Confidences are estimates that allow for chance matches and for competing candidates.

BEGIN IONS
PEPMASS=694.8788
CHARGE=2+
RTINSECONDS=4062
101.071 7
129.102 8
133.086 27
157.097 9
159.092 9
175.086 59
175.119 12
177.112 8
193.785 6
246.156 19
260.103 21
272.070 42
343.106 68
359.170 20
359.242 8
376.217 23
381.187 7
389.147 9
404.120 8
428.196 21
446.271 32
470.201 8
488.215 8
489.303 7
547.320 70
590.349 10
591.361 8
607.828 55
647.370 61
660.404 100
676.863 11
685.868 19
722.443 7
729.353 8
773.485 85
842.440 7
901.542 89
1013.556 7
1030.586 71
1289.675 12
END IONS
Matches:
* VGW[Oxidation]EQLLTSIAR 0.90
Calculated mass: 1387.7460 Da | Precursor error: -2.1 ppm | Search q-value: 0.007 | Protein match: Alpha-actinin-3 (Actn3, O88990) | Location: 728-739 | Organism: Mus musculus | Precursor neutral mass: 1387.743 Da | Order not shown by the fragments: none
Interpreted peaks: 175.12 is y1, 246.16 is y2, 359.24 is y3, 446.27 is y4, 547.32 is y5, 660.40 is y6, 773.49 is y7, 901.54 is y8, 1030.59 is y9, 1289.68 is y11, 157.10 is b2, 359.17 is b3, 488.22 is b4, 729.35 is b6, 842.44 is b7, 1013.56 is y9-NH3, 607.83 is y10-H2O++, 470.20 is b4-H2O, 129.10 is a2, 685.87 is prec-H2O++, 260.10 is internal GW[Oxidation], 389.15 is internal GW[Oxidation]E, 101.07 is Imm-Q, 159.09 is Imm-W

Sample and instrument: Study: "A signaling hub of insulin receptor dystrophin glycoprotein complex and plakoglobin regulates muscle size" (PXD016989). Taxon: Mus musculus. Sample details: extract: anion exchange (Resource Q) protein complex fraction, SDS-PAGE lane in-gel digest. The peptides come from proteins digested with trypsin. How were the spectra acquired? On Q Exactive, using HCD.